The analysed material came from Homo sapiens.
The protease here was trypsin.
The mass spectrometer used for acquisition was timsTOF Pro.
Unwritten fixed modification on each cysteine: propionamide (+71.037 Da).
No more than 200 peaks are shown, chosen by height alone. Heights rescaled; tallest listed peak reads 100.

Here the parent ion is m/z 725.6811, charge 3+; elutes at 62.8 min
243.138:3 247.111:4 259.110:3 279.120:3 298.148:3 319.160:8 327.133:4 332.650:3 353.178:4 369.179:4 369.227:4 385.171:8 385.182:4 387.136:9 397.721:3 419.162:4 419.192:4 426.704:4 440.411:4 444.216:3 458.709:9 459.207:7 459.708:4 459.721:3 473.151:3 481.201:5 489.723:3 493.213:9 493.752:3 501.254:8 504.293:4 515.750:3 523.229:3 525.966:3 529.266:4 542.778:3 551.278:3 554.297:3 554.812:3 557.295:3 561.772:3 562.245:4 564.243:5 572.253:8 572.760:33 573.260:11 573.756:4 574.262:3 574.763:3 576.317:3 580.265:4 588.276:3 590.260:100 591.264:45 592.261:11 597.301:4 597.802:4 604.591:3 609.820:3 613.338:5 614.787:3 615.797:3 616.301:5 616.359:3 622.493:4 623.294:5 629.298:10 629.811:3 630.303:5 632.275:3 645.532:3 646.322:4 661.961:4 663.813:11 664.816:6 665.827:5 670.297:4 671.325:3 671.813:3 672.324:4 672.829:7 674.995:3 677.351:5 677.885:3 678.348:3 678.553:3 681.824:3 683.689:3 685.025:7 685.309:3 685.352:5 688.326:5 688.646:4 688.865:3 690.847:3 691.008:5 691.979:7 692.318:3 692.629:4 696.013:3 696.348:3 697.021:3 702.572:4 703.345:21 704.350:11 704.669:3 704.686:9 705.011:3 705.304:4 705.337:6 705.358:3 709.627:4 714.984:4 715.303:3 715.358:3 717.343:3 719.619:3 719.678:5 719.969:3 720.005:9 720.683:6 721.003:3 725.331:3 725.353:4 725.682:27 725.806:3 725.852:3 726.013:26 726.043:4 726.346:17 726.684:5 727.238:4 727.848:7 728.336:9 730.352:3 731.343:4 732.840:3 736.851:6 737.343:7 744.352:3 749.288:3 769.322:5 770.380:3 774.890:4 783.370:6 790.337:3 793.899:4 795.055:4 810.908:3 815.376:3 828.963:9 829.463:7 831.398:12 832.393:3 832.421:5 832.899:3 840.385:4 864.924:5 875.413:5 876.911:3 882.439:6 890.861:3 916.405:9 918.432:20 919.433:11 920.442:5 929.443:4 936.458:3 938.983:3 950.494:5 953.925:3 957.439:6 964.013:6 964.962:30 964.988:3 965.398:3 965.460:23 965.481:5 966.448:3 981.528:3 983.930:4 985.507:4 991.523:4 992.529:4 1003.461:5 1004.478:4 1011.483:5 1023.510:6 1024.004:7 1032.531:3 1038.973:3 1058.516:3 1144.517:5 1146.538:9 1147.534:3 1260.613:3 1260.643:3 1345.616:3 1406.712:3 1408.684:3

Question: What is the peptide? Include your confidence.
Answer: VM[Oxidation]AEANHFIDLSQIPCN[Deamidated]GK (prob. 95%)

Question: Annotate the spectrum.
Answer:
590.260,y5
591.264,y5 iso1
572.760,b10++
964.962,y17++
725.682,prec+++
726.013,prec+++ iso1
965.460,y17++ iso1
703.345,y6
918.432,y8
726.346,prec+++ iso2
831.398,y7
919.433,y8 iso1
663.813,b12-H2O++
573.260,b10++ iso1
704.350,prec-CH4SO+++
629.298,b11++
458.709,b8++
387.136,internal PCN[Deamidated]
720.005,prec-NH3+++
493.213,y4
1146.538,y10
728.336,b13-NH3++
704.686,prec-CH4SO+++ iso1
916.405,b8
385.171,b7++
319.160,y3
672.829,b12++
459.207,b8++ iso1
727.848,b13-H2O++
736.851,b13++
705.337,b7-CH4SO
864.924,y15++
726.684,prec+++ iso3
965.481,b9-CH4SO
920.442,y8 iso2
1144.517,b10
1011.483,b9-H2O
719.678,prec-H2O+++
769.322,b7
564.243,b10-NH3++
247.111,b2
419.162,internal M[Oxidation]AEA
573.756,b10++ iso2
929.443,y16++
459.708,b8++ iso2
632.275,b6
1147.534,y10 iso1
1408.684,b13-CH4SO
459.721,y8++
1406.712,y12
574.262,b10++ iso3

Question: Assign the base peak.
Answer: What appears at m/z 590.260 is y5, namely the last 5 residues (PCNGK), charge 1+.

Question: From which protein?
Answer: UDP-N-acetylglucosamine--peptide N-acetylglucosaminyltransferase 110 kDa subunit (OGT, O15294), residues 605 to 623.

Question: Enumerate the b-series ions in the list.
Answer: b2, b6, b7, b8, b10, b11, b12 and b13.

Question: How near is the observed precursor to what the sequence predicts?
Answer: m/z calculated: 725.6785. Resulting error: +3.6 ppm.